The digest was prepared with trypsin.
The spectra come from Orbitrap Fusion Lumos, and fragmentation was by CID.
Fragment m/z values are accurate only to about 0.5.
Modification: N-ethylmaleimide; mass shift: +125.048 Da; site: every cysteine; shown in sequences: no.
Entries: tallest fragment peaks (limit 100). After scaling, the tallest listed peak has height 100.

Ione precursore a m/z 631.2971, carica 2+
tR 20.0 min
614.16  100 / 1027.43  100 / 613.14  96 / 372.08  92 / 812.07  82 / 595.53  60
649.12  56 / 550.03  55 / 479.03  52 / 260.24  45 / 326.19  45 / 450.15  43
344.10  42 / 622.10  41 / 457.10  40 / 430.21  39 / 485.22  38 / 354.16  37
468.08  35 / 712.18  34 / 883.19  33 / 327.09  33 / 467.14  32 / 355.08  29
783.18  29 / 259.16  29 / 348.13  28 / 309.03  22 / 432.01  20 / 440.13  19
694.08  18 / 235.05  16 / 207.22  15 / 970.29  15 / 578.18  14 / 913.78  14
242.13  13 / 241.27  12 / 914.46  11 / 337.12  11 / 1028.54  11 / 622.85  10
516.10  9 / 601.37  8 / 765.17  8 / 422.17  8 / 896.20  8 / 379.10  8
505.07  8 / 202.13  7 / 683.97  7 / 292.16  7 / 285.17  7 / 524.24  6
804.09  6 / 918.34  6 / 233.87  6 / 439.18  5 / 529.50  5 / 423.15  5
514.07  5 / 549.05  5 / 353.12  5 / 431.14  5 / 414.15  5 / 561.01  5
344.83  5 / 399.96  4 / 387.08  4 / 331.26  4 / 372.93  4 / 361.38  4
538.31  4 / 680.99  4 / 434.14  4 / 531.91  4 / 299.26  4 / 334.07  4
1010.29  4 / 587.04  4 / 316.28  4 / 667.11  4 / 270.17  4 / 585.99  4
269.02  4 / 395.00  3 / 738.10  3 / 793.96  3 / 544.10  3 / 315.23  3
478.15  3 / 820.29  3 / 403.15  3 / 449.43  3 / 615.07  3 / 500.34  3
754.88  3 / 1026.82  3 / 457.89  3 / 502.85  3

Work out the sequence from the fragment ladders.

The precursor m/z of 631.2971 at charge 2+ translates to a neutral mass of 1260.580 Da.

y series read C-terminus first; origin at water plus a proton (19.018):
y2 233.87: +214.85 = tentatively K/Q + S, or N + T, order unknown
y3 348.13: +114.26 = N
y4 479.03: +130.90 = M
y5 550.03: +71.00 = A
y6 649.12: +99.09 = V
y7 812.07: +162.95 = Y
y8 883.19: +71.12 = A
y9 970.29: +87.10 = S
y10 1027.43: +57.14 = G
Difference between MH+ and the last y ion: 234.16 = tentatively A + Y, or F + S, or H + P, or M(+15.99) + S, order unknown

Reading the b ions from the N-terminus, with a proton (1.007) as the start:
b2 235.05: +234.04 = tentatively A + Y, or F + S, or H + P, or M(+15.99) + S, order unknown
b4 379.10: +144.05 = tentatively G + S, order unknown
b5 450.15: +71.05 = A
b6 613.14: +162.99 = Y
b7 712.18: +99.04 = V
b8 783.18: +71.00 = A
b9 914.46: +131.28 = M
Final b -> MH+ less water: 329.12 = tentatively C(+125.05) + T, order unknown

Combined: <234.04>GSAYVAMN<214.85>. These steps give only the mass of each gap.

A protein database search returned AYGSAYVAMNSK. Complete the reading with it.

234.04: AY, 234.100 by calculation
214.85: SK, 215.127 by calculation
The whole peptide comes to 1260.581 Da, against 1260.580 measured.

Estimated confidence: near certain, 99%
Annotation:
  233.87 y2
  235.05 b2
  348.13 y3
  379.10 b4
  432.01 b5-H2O
  450.15 b5
  479.03 y4
  550.03 y5
  595.53 y11²⁺
  613.14 b6
  622.10 p-H2O²⁺
  649.12 y6
  694.08 b7-H2O
  712.18 b7
  765.17 b8-H2O
  783.18 b8
  812.07 y7
  883.19 y8
  896.20 b9-H2O
  914.46 b9
  970.29 y9
  1027.43 y10
  1028.54 y10 M+1